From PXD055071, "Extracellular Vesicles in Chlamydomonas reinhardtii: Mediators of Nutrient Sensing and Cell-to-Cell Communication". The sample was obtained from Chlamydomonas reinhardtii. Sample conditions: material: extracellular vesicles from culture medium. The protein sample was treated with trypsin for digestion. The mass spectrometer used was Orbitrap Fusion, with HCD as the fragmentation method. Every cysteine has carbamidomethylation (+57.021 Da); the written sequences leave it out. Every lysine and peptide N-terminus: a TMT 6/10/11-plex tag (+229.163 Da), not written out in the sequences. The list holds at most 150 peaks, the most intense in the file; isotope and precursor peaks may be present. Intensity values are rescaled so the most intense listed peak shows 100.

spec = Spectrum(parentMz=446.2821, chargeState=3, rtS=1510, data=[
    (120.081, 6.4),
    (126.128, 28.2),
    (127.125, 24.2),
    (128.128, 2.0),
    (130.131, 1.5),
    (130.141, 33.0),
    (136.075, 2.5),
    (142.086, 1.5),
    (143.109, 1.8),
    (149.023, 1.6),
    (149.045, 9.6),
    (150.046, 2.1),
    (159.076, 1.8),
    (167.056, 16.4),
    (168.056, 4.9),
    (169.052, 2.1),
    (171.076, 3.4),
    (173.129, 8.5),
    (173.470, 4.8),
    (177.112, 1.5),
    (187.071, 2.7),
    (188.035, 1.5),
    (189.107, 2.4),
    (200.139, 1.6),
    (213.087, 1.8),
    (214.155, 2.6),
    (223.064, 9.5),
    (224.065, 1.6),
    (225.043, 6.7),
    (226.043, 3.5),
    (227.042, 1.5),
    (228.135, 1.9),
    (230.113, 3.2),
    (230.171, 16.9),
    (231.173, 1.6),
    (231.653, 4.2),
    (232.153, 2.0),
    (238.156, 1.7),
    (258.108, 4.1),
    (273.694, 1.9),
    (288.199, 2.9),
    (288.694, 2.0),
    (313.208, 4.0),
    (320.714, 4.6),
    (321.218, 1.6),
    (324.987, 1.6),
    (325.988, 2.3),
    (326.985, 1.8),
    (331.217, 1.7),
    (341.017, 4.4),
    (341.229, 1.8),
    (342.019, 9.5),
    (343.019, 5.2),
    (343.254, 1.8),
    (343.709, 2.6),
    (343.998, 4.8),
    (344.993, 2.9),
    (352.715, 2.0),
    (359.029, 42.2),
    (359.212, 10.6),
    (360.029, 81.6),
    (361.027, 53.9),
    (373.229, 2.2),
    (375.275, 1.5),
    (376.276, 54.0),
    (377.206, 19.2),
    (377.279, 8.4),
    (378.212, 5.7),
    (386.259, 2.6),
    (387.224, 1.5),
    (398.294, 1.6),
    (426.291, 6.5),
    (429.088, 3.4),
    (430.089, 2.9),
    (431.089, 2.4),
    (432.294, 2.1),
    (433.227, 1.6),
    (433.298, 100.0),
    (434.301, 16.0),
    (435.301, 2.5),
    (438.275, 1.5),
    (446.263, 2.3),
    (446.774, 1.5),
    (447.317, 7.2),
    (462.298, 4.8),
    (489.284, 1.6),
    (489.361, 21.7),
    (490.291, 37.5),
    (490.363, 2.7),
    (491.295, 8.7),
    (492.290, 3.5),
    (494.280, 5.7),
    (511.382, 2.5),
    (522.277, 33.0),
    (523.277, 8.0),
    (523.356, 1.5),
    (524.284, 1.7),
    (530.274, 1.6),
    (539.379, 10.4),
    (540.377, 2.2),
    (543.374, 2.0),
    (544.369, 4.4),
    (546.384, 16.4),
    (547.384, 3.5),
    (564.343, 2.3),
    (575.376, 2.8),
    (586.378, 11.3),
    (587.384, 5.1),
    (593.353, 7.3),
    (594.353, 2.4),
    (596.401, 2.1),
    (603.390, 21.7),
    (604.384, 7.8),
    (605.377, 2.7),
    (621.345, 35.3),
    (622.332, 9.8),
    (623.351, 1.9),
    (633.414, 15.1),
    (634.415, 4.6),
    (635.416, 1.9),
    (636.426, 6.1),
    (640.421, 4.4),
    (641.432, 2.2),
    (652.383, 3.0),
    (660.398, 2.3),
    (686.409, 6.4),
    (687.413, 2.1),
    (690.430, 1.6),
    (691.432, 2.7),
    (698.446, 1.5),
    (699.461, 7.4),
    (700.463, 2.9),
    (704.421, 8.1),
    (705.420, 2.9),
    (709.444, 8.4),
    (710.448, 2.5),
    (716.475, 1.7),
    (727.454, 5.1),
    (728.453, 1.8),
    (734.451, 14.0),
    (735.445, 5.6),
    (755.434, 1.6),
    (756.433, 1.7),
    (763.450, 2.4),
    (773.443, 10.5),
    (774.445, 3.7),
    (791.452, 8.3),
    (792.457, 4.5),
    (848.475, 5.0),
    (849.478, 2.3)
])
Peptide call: M(+15.99)LLTSLGK
Estimated confidence: 99%
Runners-up: -
Modifications: oxidation on M1; Molecular formula: C54[13C]8H111N11[15N]2O16S; Precursor mass error: +3.2 ppm; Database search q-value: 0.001; Protein: Pherophorin domain-containing protein (CHLRE_09g409901v5, A0A2K3DFJ2)
Fragment matches: 126.128 tag reporter, 127.125 tag reporter, 128.128 tag reporter, 130.131 tag reporter, 130.141 tag reporter, 230.171 cleaved tag, 231.173 cleaved tag M+1, 273.694 y3++, 376.276 y1+, 377.206 b1+, 377.279 y1+ M+1, 378.212 b1+ M+1, 426.291 b2-CH4SO+, 433.298 y2+, 434.301 y2+ M+1, 435.301 y2+ M+2, 462.298 a2+, 490.291 b2+, 491.295 b2+ M+1, 539.379 b3-CH4SO+, 546.384 y3+, 547.384 y3+ M+1, 575.376 a3+, 633.414 y4+, 634.415 y4+ M+1, 635.416 y4+ M+2, 640.421 b4-CH4SO+, 686.409 b4-H2O+, 687.413 b4-H2O+ M+1, 704.421 b4+, 705.420 b4+ M+1, 727.454 b5-CH4SO+, 728.453 b5-CH4SO+ M+1, 773.443 b5-H2O+, 774.445 b5-H2O+ M+1, 791.452 b5+, 792.457 b5+ M+1